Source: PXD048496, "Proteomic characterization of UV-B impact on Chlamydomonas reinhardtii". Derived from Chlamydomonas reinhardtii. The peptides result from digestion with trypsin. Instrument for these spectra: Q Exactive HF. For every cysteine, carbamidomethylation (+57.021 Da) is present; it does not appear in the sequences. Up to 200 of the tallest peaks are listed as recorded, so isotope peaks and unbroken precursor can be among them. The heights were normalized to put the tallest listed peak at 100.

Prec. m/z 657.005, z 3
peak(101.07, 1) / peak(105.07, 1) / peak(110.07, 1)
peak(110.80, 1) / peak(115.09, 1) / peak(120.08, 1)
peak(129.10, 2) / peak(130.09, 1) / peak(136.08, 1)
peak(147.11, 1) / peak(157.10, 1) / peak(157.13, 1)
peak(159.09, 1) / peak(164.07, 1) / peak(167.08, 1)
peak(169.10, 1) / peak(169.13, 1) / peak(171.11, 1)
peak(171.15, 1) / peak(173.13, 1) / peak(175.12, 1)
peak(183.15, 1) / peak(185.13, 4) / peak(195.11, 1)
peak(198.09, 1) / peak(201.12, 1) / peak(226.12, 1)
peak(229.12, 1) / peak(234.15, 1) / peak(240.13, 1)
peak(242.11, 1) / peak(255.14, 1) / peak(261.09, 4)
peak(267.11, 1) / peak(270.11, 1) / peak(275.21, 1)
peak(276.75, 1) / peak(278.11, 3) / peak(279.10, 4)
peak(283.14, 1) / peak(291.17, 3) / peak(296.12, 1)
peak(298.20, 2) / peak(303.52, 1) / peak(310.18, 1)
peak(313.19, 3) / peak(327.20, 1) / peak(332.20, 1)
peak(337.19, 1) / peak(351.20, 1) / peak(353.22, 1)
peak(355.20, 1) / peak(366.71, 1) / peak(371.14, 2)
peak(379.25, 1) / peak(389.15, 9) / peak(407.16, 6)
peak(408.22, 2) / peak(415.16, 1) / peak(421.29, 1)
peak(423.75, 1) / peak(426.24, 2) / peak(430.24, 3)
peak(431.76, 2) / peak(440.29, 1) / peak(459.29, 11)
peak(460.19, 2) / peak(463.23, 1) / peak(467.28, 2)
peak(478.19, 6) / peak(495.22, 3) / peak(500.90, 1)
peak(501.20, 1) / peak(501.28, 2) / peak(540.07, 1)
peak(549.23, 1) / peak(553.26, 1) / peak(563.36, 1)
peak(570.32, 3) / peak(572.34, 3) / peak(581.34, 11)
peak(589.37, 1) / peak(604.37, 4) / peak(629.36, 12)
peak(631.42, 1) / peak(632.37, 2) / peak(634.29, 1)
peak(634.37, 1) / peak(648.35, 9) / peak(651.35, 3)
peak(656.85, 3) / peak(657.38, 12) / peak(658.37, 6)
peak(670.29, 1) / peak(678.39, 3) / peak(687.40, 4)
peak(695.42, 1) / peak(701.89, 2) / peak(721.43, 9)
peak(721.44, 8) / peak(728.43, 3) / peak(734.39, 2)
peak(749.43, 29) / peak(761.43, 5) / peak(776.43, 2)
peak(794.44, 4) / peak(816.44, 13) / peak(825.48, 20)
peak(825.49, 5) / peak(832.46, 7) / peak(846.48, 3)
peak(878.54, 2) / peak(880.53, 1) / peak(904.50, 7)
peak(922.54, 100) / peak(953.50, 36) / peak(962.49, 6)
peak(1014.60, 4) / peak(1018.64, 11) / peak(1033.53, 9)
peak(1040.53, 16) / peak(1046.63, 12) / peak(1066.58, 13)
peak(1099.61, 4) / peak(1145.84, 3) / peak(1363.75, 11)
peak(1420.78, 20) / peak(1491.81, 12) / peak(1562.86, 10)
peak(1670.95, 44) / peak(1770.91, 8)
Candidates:
#1 (fo)-YSQAAGPSLIHEVEPSKK [85%]
Modifications: formylation on the N-terminus
Bonds covered: 12 of 17
Fragment matches: 101.07 is imm(Q) | 110.07 is imm(H) | 129.10 is y1-H2O | 130.09 is y1-NH3 | 136.08 is imm(Y) | 147.11 is y1 | 164.07 is a1 | 226.12 is AGP internal | 242.11 is GPS internal | 261.09 is b2-H2O | 275.21 is y2 | 279.10 is b2 | 313.19 is PSK internal | 355.20 is GPSL internal | 389.15 is b3-H2O | 407.16 is b3 | 459.29 is y4 | 460.19 is b4-H2O | 478.19 is b4 | 495.22 is HEVE internal | 549.23 is b5 | 570.32 is y5-H2O | 581.34 is y10-H2O^2 | 687.40 is y6 | 701.89 is y13-H2O^2 | 816.44 is y7 | 953.50 is y8 | 1066.58 is y9 | 1363.75 is y12 | 1420.78 is y13 | 1491.81 is y14 | 1562.86 is y15